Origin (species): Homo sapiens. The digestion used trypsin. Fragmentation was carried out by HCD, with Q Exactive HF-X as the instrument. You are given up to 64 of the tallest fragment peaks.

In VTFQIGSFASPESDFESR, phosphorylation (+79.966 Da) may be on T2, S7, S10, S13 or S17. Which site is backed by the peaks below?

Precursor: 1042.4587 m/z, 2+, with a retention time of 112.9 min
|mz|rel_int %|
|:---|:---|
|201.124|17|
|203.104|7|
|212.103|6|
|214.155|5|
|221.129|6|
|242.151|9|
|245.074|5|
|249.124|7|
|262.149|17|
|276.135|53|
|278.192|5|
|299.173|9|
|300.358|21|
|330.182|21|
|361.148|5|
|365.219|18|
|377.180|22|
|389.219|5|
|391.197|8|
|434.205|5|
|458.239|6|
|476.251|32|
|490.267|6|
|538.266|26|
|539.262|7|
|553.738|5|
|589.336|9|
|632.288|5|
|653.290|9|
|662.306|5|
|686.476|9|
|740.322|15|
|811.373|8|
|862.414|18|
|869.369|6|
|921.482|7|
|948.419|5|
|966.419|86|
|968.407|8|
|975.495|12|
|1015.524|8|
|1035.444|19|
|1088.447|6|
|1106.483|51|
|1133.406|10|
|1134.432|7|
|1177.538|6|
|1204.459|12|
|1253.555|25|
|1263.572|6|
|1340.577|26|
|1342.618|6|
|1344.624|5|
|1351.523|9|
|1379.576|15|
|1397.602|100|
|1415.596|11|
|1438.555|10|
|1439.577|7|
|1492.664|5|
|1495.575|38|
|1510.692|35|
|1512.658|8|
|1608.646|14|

Site = S10; peptide = VTFQIGSFAS[Phospho]PESDFESR. On the basis of y_10 at 1204.459 and y_11 at 1351.523, the site that fits is S10, not S7. With the modification on S10 there is a fit to y_6 at 740.322, y_7 at 869.369 and y_8 at 966.419; with it on S13 there is not. Checked against y_2 at 262.149, y_4 at 538.266 and y_8 at 966.419: S10 fits, no fit for S17.

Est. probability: 0.99
Interpreted peaks: 262.149: y_2 | 391.197: y_3 | 538.266: y_4 | 653.290: y_5 | 740.322: y_6 | 869.369: y_7 | 966.419: y_8 | 1204.459: y_10 | 1351.523: y_11 | 1438.555: y_12 | 1495.575: y_13 | 201.124: b_2 | 476.251: b_4 | 589.336: b_5 | 1035.444: y_9-H3PO4 | 1106.483: y_10-H3PO4 | 553.738: y_10-H3PO4^2+ | 1253.555: y_11-H3PO4 | 1340.577: y_12-H3PO4 | 1397.602: y_13-H3PO4 | 1510.692: y_14-H3PO4 | 330.182: b_3-H2O | 458.239: b_4-H2O | 214.155: QI-CO internal | 221.129: TF-CO internal | 242.151: QI internal | 249.124: TF internal | 276.135: FQ internal | 299.173: QIG internal | 377.180: TFQ internal | 389.219: FQI internal | 490.267: TFQI internal